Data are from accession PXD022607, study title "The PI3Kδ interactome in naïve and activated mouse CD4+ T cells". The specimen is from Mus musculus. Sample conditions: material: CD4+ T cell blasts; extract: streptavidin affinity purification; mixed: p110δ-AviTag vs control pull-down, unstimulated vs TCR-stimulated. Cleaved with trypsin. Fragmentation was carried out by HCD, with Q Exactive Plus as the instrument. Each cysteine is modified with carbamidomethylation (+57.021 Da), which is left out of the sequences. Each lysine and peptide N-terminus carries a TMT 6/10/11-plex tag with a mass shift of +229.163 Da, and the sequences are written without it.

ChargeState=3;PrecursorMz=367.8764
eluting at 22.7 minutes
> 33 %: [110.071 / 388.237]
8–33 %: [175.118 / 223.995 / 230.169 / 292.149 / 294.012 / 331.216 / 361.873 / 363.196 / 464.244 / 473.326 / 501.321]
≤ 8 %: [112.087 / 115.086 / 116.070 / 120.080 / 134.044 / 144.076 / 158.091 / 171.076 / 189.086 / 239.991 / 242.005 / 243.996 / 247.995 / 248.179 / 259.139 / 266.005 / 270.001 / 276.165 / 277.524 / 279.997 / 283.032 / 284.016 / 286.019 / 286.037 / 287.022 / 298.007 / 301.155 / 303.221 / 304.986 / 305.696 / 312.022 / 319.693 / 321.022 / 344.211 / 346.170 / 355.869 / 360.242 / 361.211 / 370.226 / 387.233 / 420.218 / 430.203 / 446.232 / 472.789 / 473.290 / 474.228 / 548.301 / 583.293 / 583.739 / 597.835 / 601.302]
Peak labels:
175.118  y1 +R
276.165  y2 +T
363.196  y3 +S
464.244  y4 +T
601.302  y5 +H
301.155  y5++
331.216  b1 +T
388.237  b2 +G
501.321  b3 +I
319.693  b4++ +H
158.091  y1-NH3
259.139  y2-NH3
346.170  y3-NH3
446.232  y4-H2O
583.293  y5-H2O
292.149  y5-H2O++
370.226  b2-H2O
361.211  b5-H2O++
303.221  a1
360.242  a2
473.326  a3
361.873  p-H2O+++
171.076  int TS-H2O
189.086  int TS
110.071  imm H
112.087  imm R-NH3
230.169  tag ion
Candidate: TGIHTSTR (secure, 99%)
Modified residues: only the fixed ones; Monoisotopic mass: 1100.6141 Da; Precursor mass error: -6.1 ppm; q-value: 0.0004; Protein: U4/U6 small nuclear ribonucleoprotein Prp3 (Prpf3, Q922U1); Taxon: Mus musculus